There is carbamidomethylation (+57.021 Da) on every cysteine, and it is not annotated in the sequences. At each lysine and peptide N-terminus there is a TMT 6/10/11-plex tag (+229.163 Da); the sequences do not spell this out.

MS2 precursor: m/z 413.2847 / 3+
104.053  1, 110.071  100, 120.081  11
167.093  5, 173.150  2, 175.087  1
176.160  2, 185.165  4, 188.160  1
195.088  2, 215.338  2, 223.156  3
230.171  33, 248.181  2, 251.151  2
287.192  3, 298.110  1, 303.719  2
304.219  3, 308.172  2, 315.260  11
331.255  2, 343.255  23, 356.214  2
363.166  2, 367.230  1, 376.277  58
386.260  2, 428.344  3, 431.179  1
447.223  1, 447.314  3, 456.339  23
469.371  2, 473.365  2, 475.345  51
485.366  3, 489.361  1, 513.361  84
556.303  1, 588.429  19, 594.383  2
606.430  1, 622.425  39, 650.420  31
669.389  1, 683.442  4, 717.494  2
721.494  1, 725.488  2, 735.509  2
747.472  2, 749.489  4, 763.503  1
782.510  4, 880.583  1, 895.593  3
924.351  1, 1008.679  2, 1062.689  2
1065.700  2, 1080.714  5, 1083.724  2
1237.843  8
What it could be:
* LLGHLVK | confident
Modified residues: only the fixed ones
Mass error: -0.1 ppm
Backbone bonds with an ion: 6 of 6
Source protein: Aspartate--tRNA ligase, cytoplasmic (DARS1, P14868)
Location: 375-381
Order not fixed by the main ion series: none
Fragment matches: y1 (376.277) | y2 (475.345) | y3 (588.429) | y4 (725.488) | y5 (782.510) | y6 (895.593) | b1 (343.255) | b2 (456.339) | b3 (513.361) | b4 (650.420) | b5 (763.503) | a1 (315.260) | a2 (428.344) | a3 (485.366) | a4 (622.425) | a5 (735.509) | precursor (1237.843) | internal-GH-CO (167.093) | internal-GH (195.088) | internal-HL-CO (223.156) | internal-HL (251.151) | internal-LGH (308.172) | immonium H (110.071) | cleaved tag (230.171)

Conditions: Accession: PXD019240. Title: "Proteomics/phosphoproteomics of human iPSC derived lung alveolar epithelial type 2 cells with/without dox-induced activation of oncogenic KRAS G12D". Taxonomy: Homo sapiens. Proteolysis: trypsin. MS used: Q Exactive HF-X. Where isotope peaks gave a fragment's charge, it was converted to its singly charged m/z.